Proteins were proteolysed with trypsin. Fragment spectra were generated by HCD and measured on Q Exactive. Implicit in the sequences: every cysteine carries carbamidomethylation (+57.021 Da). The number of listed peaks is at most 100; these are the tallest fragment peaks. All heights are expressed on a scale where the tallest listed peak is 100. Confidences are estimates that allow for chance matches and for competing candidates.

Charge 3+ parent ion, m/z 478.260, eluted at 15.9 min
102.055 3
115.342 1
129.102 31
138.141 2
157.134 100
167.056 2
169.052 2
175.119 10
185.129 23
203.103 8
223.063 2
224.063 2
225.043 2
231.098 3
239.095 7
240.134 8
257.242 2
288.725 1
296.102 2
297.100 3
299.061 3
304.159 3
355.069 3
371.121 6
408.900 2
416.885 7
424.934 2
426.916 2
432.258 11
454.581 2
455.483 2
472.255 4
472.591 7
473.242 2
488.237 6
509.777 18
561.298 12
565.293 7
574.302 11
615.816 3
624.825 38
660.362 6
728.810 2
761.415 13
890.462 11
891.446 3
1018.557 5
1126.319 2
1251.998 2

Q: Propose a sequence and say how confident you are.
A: AITEKETVEKER
ID confidence: firm

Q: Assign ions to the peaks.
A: 102.055 = immonium E; 157.134 = a2; 175.119 = y1; 185.129 = b2; 203.103 = TE-CO internal; 231.098 = TE internal; 304.159 = y2; 416.885 = y10+++; 432.258 = y3; 454.581 = y11+++; 472.255 = p-H2O+++; 472.591 = p-NH3+++; 488.237 = TEKE internal; 509.777 = y8++; 561.298 = y4; 565.293 = y9-H2O++; 574.302 = y9++; 615.816 = y10-H2O++; 624.825 = y10++; 660.362 = y5; 761.415 = y6; 890.462 = y7; 1018.557 = y8